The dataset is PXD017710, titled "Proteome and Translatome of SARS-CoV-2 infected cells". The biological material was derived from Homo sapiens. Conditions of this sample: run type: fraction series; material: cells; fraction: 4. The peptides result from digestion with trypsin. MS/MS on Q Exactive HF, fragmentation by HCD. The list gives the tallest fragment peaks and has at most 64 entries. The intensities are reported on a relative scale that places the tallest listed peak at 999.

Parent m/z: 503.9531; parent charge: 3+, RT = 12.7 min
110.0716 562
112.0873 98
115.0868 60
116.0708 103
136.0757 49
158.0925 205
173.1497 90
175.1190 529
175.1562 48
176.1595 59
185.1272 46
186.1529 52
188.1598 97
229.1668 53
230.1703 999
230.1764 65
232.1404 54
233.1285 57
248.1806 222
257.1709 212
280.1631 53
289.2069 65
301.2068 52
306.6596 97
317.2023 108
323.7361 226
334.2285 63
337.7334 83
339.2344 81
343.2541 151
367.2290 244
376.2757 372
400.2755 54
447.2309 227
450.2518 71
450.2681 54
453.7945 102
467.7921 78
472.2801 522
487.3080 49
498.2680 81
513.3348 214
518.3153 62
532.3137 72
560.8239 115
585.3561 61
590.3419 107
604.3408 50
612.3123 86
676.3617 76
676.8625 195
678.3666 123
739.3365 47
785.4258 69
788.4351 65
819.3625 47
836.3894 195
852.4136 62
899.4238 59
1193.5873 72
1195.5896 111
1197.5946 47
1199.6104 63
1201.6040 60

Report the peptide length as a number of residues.
9 residues.

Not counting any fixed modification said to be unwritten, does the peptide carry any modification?
Yes, it is modified: a TMT 6/10/11-plex tag on the N-terminus and a TMT 6/10/11-plex tag on K2.

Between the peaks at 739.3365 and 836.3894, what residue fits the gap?
gap=97.0529; residue=proline (P); residue mass=97.0528

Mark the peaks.
175.1190,y1 +R
447.2309,y4 +GSQ
739.3365,y6 +YE
836.3894,y7 +P
317.2023,b1 +(tmt)-S
337.7334,b2(2+) +K(tmt)
467.7921,b4(2+) +PY
532.3137,b5(2+) +E
560.8239,b6(2+) +G
604.3408,b7(2+) +S
158.0925,y1-17
819.3625,y7-17
289.2069,a1
112.0873,Imm-R-17
136.0757,Imm-Y
230.1703,whole tag

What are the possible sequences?
(tmt)-SK(tmt)PYEGSQR
Certainty: 99%
Close rivals: none

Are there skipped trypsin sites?
No missed cleavages.

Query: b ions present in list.
b1, b2, b4, b5, b6 and b7.

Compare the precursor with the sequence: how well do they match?
+1.4 ppm, based on a calculated m/z of 503.9524.

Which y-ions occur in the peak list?
y1, y4, y6 and y7.